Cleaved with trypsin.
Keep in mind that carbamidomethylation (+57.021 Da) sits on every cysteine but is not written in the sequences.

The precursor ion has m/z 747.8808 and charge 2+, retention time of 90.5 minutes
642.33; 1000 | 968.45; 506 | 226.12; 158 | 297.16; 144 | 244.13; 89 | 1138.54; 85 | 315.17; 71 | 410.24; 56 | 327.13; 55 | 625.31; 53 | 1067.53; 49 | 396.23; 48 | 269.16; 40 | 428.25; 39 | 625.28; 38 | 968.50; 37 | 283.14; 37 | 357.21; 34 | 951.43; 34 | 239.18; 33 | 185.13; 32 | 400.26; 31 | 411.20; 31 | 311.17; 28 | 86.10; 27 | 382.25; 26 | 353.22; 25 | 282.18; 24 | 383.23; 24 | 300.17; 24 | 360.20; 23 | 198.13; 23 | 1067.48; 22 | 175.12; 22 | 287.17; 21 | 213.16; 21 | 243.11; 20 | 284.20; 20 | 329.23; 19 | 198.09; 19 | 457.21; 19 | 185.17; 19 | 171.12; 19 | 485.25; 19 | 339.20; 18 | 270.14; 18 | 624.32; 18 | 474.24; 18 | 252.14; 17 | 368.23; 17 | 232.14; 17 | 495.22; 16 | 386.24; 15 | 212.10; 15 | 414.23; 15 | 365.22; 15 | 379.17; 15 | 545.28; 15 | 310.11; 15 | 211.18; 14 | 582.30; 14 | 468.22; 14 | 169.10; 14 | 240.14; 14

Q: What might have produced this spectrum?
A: GSVIAVPNDPANQGR
Confidence: near certain, 99%
Not ruled out: none found

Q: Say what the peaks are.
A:
642.33,y6
968.45,y9
226.12,b3-H2O
244.13,b3
410.24,b5-H2O
327.13,internal-PND
625.31,y6-NH3
1067.53,y10
428.25,b5
283.14,internal-PAN
357.21,b4
951.43,y9-NH3
185.13,internal-IA
400.26,a5
411.20,internal-PANQ
311.17,internal-VPN
360.20,y3
213.16,internal-VI
243.11,internal-NQ
457.21,y4-NH3
185.17,internal-VI-CO
339.20,b4-H2O
474.24,y4
232.14,y2
495.22,internal-PNDPA
212.10,internal-PN
545.28,y5
468.22,internal-PANQG
169.10,internal-PA

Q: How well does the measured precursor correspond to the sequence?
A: Taking 747.8866 as the calculated m/z, the error equals -7.8 ppm.

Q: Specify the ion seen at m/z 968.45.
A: mz=968.45; ion=y9; description=the last 9 residues (PNDPANQGR), charge 1+

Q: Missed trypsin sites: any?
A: No, none.